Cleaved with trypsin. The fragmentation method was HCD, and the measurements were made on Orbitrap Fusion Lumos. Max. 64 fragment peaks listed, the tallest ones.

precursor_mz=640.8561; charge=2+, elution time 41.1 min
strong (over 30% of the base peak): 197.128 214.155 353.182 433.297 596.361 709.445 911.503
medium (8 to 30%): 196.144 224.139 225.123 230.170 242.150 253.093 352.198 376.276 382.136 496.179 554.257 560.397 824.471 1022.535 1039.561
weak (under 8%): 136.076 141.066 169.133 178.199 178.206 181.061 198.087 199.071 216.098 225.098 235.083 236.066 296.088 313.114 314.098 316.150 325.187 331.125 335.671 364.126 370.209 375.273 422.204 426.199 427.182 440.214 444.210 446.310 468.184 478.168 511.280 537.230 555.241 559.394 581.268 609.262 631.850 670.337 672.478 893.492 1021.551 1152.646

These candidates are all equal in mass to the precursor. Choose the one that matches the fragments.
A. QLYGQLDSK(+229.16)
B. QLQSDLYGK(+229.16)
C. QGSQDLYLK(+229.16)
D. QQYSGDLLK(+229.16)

Choice B, QLQSDLYGK(+229.16). Ion matches (b and y): 4 for A, 10 for B, 2 for C and 2 for D.

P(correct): 99%
Assignments: 136.076 Imm-Y | 198.087 int QS-18 | 214.155 a2 | 216.098 int QS | 224.139 b2-18 | 225.123 b2-17 | 230.170 intact tag | 242.150 b2 | 313.114 int QSD-18 | 316.150 int SDL | 331.125 int QSD | 352.198 b3-18 | 353.182 b3-17 | 370.209 b3 | 376.276 y1 | 433.297 y2 | 440.214 b4-17 | 444.210 int LQSD | 511.280 y7-18^2+ | 554.257 b5-18 | 555.241 b5-17 | 596.361 y3 | 631.850 p-18^2+ | 709.445 y4 | 824.471 y5 | 893.492 y6-18 | 911.503 y6 | 1021.551 y7-18 | 1022.535 y7-17 | 1039.561 y7 | 1152.646 y8